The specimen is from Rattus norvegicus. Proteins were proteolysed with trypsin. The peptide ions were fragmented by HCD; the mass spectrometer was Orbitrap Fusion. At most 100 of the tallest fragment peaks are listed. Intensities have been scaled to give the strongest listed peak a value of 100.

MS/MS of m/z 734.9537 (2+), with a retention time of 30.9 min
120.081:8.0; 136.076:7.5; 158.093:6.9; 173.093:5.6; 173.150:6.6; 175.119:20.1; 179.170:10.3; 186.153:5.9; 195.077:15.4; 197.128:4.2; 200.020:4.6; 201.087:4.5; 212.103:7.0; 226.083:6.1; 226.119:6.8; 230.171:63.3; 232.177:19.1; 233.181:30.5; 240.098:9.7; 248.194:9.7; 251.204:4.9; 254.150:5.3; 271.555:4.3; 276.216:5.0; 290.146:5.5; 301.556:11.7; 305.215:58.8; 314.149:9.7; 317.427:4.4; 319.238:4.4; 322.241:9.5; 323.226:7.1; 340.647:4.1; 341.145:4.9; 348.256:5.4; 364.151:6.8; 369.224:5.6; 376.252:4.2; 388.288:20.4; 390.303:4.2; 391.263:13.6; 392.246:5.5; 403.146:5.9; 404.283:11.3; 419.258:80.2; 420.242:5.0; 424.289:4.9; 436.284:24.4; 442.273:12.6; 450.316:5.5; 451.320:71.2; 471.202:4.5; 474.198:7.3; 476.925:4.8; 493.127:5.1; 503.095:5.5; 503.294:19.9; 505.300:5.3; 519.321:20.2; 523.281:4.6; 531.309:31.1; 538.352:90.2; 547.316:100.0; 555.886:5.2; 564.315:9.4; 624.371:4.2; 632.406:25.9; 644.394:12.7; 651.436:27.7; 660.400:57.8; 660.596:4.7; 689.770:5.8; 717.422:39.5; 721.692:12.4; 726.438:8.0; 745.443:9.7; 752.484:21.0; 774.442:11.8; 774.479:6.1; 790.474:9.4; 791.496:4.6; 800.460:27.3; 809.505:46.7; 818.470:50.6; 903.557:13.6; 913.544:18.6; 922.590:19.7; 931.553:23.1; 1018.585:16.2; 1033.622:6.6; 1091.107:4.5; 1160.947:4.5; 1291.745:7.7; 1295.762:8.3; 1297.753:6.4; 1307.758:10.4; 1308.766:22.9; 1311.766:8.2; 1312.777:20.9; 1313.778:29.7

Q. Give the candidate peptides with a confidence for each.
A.
1) [+304.2071]-NQLGTISK[+304.2071], 99%

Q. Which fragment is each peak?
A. whole tag at 305.22; a1 at 391.26; b1 at 419.26; y1 at 451.32; a2 at 519.32; y2 at 538.35; b2 at 547.32; a3 at 632.41; y3 at 651.44; b3 at 660.40; b4 at 717.42; p-NH3^2 at 726.44; y4 at 752.48; a5 at 790.47; y5-H2O at 791.50; b5-H2O at 800.46; y5 at 809.51; b5 at 818.47; a6 at 903.56; b6-H2O at 913.54; y6 at 922.59; b6 at 931.55; b7 at 1018.59; y7-NH3 at 1033.62

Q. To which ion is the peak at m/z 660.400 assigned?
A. m/z 660.400: b3, the first 3 residues (NQL), charge 1+.

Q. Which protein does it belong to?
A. Leucine-rich repeat-containing protein 24 (Lrrc24, A0JPN8), residues 188 to 195.

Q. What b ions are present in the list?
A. b1, b2, b3, b4, b5, b6 and b7.